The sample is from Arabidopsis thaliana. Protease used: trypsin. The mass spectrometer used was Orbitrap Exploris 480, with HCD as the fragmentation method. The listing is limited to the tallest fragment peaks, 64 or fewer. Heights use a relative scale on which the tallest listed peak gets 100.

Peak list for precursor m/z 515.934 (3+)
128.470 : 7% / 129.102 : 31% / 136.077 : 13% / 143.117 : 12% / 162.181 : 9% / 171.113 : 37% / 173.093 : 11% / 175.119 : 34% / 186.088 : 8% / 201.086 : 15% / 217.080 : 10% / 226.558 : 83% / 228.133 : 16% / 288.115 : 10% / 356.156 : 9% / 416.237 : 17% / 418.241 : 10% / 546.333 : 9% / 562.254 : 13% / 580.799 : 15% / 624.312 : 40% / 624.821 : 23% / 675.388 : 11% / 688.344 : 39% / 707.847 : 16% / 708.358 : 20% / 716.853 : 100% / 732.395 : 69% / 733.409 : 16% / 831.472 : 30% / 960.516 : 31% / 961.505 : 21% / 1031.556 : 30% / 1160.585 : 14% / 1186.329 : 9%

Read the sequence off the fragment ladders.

With a charge of 3+, the precursor at m/z 515.934 amounts to 1544.780 Da as a neutral molecule.

y ions: C-terminus first, starting mass water plus a proton (19.018):
y1 175.119: +156.101 = R
y3 418.241: +243.122 = a gap that fits D + K, or R + S (order open)
y4 546.333: +128.092 = K
y5 675.388: +129.055 = E
y6 732.395: +57.007 = G
y7 831.472: +99.077 = V
y8 960.516: +129.044 = E
y9 1031.556: +71.040 = A
y10 1160.585: +129.029 = E
Last y ion to whole peptide (MH+): 385.20 = a gap of unknown composition

b series, N-terminal end first, starting from the mass of a proton (1.007):
b2 171.113: +170.106 = a gap that fits A + V, or G + L/I (order open)
b3 228.133: +57.020 = G

Given the precursor mass, the b ion at 228.133 and the y ion at 1160.585 break bonds that are 158.08 apart: a gap that fits A + S, or G + T (order open)

Putting the steps together: [170.106]G[158.08]EAEVGEK[243.122]R. This is not a full sequence.

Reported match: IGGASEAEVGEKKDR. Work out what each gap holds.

The gap of 170.106 is IG, calculated 170.106.
The gap of 158.08 is AS, calculated 158.069.
The gap of 243.122 is KD, calculated 243.122.
Peptide mass: 1544.779 Da (calculated).

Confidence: 99%
Explained peaks: a2 143.117, b2 171.113, int EA-CO 173.093, y1 175.119, int GGA 186.088, int EA 201.086, int SE 217.080, b3 228.133, y7++ 416.237, y3 418.241, y4 546.333, y10++ 580.799, y11++ 624.312, y5 675.388, y13++ 688.344, y14-H2O++ 707.847, y14++ 716.853, y6 732.395, y7 831.472, y8 960.516, y9 1031.556, y10 1160.585